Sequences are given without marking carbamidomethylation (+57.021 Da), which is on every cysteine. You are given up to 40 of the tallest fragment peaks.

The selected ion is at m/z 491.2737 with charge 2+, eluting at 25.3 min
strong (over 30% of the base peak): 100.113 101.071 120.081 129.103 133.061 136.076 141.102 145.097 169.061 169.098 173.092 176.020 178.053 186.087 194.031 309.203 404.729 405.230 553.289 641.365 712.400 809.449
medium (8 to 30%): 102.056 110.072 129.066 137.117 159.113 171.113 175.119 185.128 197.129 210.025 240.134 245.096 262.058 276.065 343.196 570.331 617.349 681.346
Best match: TAPAANLASR[Label:13C(6)15N(4)] (secure, 99%)
Cleavages seen: 6 of 9; From protein: Serine/arginine repetitive matrix protein 2 (SRRM2, Q9UQ35); Observed mass: 980.533 Da; Stretches of unproven order: T1-A2, N6-L7, A8-S9
Ion assignments: 185.128 = y1, 343.196 = y3, 570.331 = y5, 641.365 = y6, 712.400 = y7, 809.449 = y8, 405.230 = y8^2, 173.092 = b2, 553.289 = y5-17, 145.097 = a2, 240.134 = APA internal

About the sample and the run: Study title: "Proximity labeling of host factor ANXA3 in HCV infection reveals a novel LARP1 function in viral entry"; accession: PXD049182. Recorded for this sample: organism: Homo sapiens; hepatitis C virus; strain: Huh7.5; material: cell lysate streptavidin pull-down; extract: biotinylated proteins, streptavidin enrichment, in-gel trypsin digest. Proteolytic enzyme: trypsin. Mass spectrometer Q Exactive, fragmentation HCD.